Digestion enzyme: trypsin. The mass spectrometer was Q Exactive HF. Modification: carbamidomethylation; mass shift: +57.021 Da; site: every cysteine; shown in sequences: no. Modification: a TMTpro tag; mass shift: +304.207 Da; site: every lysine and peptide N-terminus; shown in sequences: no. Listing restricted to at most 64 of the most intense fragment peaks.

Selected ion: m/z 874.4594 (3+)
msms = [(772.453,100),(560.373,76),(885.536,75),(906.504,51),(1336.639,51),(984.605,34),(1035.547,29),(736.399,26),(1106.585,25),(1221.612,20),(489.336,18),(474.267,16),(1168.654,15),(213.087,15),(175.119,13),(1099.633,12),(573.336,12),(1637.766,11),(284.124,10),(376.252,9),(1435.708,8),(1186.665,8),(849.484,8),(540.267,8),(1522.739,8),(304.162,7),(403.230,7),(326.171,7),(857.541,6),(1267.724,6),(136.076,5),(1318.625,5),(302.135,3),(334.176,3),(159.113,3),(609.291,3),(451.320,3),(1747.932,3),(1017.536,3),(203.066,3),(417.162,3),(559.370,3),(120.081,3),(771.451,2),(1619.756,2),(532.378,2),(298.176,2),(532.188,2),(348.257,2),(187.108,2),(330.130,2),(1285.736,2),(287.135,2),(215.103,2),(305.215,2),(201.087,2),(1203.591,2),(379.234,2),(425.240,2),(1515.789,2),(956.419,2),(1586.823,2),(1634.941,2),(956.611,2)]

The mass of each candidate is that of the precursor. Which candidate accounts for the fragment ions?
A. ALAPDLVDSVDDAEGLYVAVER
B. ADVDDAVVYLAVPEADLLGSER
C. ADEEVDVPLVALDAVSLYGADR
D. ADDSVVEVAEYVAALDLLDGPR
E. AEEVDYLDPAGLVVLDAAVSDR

Option: A; peptide: ALAPDLVDSVDDAEGLYVAVER.

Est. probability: 99%
Peak annotations: Imm-Y at 136.08; int SV-CO at 159.11; y(1) at 175.12; int SV at 187.11; int AE at 201.09; int DS at 203.07; int PD at 213.09; int VD at 215.10; int APD at 284.12; y(2)-NH3 at 287.14; int VDS at 302.14; y(2) at 304.16; cleaved tag at 305.22; int PDL at 326.17; int VDD at 330.13; int GLY at 334.18; a(1) at 348.26; b(1) at 376.25; y(3) at 403.23; int DSVD at 417.16; int PDLV at 425.24; y(4) at 474.27; b(2) at 489.34; a(3) at 532.38; int PDLVD at 540.27; b(3) at 560.37; y(5) at 573.34; y(6) at 736.40; b(5) at 772.45; y(7) at 849.48; a(6) at 857.54; b(6) at 885.54; y(8) at 906.50; a(7) at 956.61; b(7) at 984.61; y(9)-H2O at 1017.54; y(9) at 1035.55; b(8) at 1099.63; y(10) at 1106.59; b(9)-H2O at 1168.65; b(9) at 1186.67; y(11)-H2O at 1203.59; y(11) at 1221.61; b(10)-H2O at 1267.72; b(10) at 1285.74; y(12)-H2O at 1318.63; y(12) at 1336.64; y(13) at 1435.71; b(12) at 1515.79; y(14) at 1522.74; b(13) at 1586.82; y(15)-H2O at 1619.76; y(15) at 1637.77